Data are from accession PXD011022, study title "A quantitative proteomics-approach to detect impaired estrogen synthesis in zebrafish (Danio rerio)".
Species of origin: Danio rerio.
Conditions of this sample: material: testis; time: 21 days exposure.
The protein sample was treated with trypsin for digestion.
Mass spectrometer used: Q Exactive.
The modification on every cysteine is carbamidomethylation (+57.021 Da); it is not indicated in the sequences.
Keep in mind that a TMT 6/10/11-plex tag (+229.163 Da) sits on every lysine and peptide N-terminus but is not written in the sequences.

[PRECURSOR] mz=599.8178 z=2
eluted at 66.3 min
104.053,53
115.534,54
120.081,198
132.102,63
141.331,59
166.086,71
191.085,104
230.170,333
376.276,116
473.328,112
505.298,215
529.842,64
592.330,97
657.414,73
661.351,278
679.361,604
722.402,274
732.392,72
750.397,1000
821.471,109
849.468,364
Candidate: FQSSAVM[+15.9949]AL (0.99)
PTMs: oxidation on M7; Error: -4.7 ppm; Backbone bonds with an ion: 6 of 8; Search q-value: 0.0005; Cleavage: one end was not made by the enzyme; Order not fixed by the main ion series: F1-Q2, M7-A8
Peak identities: y1 (132.10) | b2 (505.30) | b3 (592.33) | b4 (679.36) | b5 (750.40) | b6 (849.47) | b4-H2O (661.35) | b5-H2O (732.39) | a5 (722.40) | a6 (821.47) | immonium M (104.05) | immonium F (120.08) | intact tag (230.17)